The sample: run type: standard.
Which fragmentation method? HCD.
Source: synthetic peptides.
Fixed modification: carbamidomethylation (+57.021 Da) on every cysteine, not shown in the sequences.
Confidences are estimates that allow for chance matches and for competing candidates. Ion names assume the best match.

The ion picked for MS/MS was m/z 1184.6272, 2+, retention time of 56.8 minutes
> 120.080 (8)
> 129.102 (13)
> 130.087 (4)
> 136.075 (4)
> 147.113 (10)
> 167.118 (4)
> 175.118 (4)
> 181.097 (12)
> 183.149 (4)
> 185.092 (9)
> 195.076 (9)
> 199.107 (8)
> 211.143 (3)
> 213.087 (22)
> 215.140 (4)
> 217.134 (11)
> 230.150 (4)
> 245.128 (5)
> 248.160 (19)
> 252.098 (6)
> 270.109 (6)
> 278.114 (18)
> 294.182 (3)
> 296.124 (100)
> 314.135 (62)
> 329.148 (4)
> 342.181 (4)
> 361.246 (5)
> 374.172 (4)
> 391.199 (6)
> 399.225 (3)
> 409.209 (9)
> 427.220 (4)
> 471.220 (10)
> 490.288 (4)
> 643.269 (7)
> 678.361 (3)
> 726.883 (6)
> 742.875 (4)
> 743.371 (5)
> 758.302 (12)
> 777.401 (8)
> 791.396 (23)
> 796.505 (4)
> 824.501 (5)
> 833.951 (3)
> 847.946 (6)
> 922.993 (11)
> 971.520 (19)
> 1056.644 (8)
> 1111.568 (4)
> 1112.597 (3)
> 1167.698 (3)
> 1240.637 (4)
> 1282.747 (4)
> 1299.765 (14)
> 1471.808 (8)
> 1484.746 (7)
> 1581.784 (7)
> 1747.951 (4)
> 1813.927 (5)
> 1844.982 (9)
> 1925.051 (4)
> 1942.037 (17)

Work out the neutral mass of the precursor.
2367.240 Da, where the mass equals 2 times (m/z − 1.00728).

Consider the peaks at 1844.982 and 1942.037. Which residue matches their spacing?
The gap is 97.055, which matches proline (P), residue mass 97.053.

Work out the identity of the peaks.
y1 +K = 147.113; y2 +T = 248.160; y3 +I = 361.246; y4 +E = 490.288; y11 = 1299.765; y13 +GD = 1471.808; y16 +PFE = 1844.982; y16(2+) = 922.993; y17 +P = 1942.037; y17(2+) = 971.520; b2 +DP = 213.087; b3 +T = 314.135; b4 +L = 427.220; b20(2+) = 1111.568; y1-H2O = 129.102; y1-NH3 = 130.087; y2-H2O = 230.150; y10-NH3 = 1167.698; y11-NH3 = 1282.747; b2-H2O = 195.076; b3-H2O = 296.124; b4-H2O = 409.209; a2 = 185.092; a4 = 399.225; internal PT-H2O = 181.097; internal LP-CO = 183.149; internal PT = 199.107; internal LP = 211.143; internal TL = 215.140; internal PF-CO = 217.134; internal PF = 245.128; internal AQE = 329.148; internal PPF = 342.181; internal PFE = 374.172; internal PPFEGD = 643.269; imm. F = 120.080

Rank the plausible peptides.
DPTLPPFEGDDLRILAQEITK (almost certain, 99%)

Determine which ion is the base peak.
m/z 296.124, ion b3-H2O, the first 3 residues (DPT), charge 1+ after loss of water.

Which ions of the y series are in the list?
y1, y2, y3, y4, y11, y13, y16 and y17.

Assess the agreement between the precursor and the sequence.
Calculated m/z: 1184.6234; error: +3.2 ppm.

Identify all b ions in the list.
b2, b3, b4 and b20.